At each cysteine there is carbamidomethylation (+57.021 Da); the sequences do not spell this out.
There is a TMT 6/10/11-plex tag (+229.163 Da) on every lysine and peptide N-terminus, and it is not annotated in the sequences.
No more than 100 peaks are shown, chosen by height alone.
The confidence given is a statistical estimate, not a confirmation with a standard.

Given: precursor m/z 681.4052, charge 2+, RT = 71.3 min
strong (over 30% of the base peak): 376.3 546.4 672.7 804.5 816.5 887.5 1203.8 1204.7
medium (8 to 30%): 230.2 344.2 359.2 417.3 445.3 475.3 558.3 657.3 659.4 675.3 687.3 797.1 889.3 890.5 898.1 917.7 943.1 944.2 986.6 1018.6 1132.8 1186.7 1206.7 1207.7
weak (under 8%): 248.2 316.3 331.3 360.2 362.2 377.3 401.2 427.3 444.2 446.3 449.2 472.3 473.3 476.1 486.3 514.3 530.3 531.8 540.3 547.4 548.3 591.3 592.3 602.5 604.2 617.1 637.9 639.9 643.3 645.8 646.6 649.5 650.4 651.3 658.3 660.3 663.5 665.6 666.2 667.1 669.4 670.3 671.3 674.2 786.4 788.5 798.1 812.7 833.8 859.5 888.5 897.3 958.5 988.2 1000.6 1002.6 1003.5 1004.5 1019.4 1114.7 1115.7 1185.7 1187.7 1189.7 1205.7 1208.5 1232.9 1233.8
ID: NTIEEAVK (confident)
Modifications: only the fixed ones; Share of listed intensity explained: 60%; Source protein: Luminal-binding protein 4 (PAPYR_3039, A0ABQ8UTB7); Organism: Paratrimastix pyriformis; Precursor neutral mass: 1360.796 Da; Order not fixed by the main ion series: none
Interpreted peaks:
- 316.3: a1
- 344.2: b1
- 359.2: y1-NH3
- 360.2: y1-NH3+i
- 376.3: y1
- 377.3: y1+i
- 417.3: a2
- 427.3: b2-H2O
- 445.3: b2
- 446.3: b2+i
- 475.3: y2
- 476.1: y2+i
- 530.3: a3
- 540.3: b3-H2O
- 546.4: y3
- 547.4: y3+i
- 558.3: b3
- 659.4: a4
- 669.4: b4-H2O
- 672.7: p-H2O²⁺
- 675.3: y4
- 687.3: b4
- 786.4: y5-H2O
- 804.5: y5
- 816.5: b5
- 859.5: a6
- 887.5: b6
- 888.5: b6+i
- 917.7: y6
- 958.5: a7
- 986.6: b7
- 1000.6: y7-H2O
- 1018.6: y7
- 1019.4: y7+i

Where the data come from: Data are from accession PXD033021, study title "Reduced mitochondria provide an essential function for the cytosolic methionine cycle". The sample under study is from Paratrimastix pyriformis. Recorded for this sample: material: cells; tmt channels: differential centrifugation subcellular fractions (LOPIT). Digestion enzyme: trypsin. Instrument: Orbitrap Fusion, CID. Low-resolution MS/MS; allow 0.5 m/z on fragment masses.